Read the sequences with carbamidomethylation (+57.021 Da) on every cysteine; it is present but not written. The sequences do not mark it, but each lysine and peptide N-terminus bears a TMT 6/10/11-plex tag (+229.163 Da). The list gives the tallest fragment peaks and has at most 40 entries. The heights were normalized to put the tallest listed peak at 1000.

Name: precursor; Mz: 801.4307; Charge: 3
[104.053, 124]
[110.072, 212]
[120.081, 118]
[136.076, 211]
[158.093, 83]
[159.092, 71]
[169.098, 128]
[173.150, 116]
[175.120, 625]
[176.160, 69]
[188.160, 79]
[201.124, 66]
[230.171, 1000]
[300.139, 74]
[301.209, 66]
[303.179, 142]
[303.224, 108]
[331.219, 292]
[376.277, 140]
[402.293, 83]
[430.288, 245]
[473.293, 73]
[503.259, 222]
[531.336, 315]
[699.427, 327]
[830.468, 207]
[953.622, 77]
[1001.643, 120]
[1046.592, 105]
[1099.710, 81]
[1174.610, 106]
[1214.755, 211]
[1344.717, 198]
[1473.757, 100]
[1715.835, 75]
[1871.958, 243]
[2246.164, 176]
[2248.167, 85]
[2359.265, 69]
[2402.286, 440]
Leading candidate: TVTPAMVEGIYKYNSDR 0.99
Mods: only the fixed ones | Elemental formula: C101[13C]8H174N24[15N]2O32S | Theoretical neutral mass: 2401.2717 Da | Intensity explained: 68% | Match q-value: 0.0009 | Species: Homo sapiens
Peaks accounted for:
* 104.053 = M immonium
* 136.076 = Y immonium
* 158.093 = y1-NH3
* 169.098 = int(PA)
* 175.120 = y1
* 201.124 = int(VT)
* 230.171 = whole tag
* 300.139 = int(PAM)
* 303.224 = a1
* 331.219 = b1
* 402.293 = a2
* 430.288 = b2
* 531.336 = b3
* 699.427 = b5
* 830.468 = b6
* 1174.610 = y7
* 1344.717 = y9
* 1473.757 = y10
* 1871.958 = y14
* 2402.286 = parent

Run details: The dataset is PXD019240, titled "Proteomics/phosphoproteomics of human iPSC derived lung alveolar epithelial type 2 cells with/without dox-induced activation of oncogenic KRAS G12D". The biological source of the sample is Homo sapiens. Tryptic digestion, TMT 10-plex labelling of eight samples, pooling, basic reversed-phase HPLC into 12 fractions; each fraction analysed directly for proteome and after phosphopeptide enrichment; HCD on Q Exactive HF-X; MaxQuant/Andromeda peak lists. Recorded for this sample: strain: iPSC line with NKX2-1 GFP and SFTPC tdTomato reporters; material: iPSC-derived alveolar epithelial type 2 cells; genotype: doxycycline-inducible KRAS G12D in AAVS1; extract: whole proteome; tmt mix: doxycycline vs vehicle. Proteolysis was carried out with trypsin. Spectra from Q Exactive HF-X. Peaks come from MaxQuant's processed lists, in which most multiply charged fragments are given as 1+.